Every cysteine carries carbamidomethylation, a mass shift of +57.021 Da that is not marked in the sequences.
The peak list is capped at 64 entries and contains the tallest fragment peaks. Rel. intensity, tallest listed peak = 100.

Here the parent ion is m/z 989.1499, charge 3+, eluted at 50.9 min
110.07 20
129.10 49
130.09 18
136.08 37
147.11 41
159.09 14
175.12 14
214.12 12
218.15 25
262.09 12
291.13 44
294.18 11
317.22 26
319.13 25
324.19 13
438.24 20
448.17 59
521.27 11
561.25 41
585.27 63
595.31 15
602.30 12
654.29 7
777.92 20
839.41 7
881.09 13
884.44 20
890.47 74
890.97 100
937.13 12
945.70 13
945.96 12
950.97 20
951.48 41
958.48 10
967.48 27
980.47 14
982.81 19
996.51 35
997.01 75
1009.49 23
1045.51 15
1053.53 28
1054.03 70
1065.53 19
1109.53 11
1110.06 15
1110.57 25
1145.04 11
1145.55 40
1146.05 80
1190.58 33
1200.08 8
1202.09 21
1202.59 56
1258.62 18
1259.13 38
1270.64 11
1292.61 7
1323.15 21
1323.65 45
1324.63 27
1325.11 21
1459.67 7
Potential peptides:
- QLVNMCIN[Deamidated]PDPEKRPDVTYVYDVAK, 35%
- something else, 65%
Observed mass: 2964.428 Da
Ions assigned: 890.97 y15(2+) isotope, 997.01 y17(2+) isotope, 890.47 y15(2+), 1054.03 y18(2+), 129.10 y1-H2O, 147.11 y1, 1259.13 b21-H2O(2+) isotope, 136.08 immonium Y, 996.51 y17(2+), 1190.58 y20(2+), 317.22 y3, 1110.57 y19(2+), 218.15 y2, 1325.11 b22(2+), 438.24 b4-NH3, 130.09 y1-NH3, 1258.62 b21-H2O(2+), 1045.51 y18-NH3(2+), 595.31 y5, 324.19 b3-NH3, 945.96 b16-H2O(2+), 958.48 y8, 839.41 y7-H2O

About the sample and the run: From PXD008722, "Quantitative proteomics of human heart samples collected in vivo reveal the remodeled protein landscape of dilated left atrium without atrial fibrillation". This one is from Homo sapiens. Recorded for this sample: material: right atrium biopsy; clinical group: mitral valve regurgitation; fraction: 10. Proteins were cut into peptides with trypsin. The peptide ions were fragmented by HCD; the mass spectrometer was Q Exactive.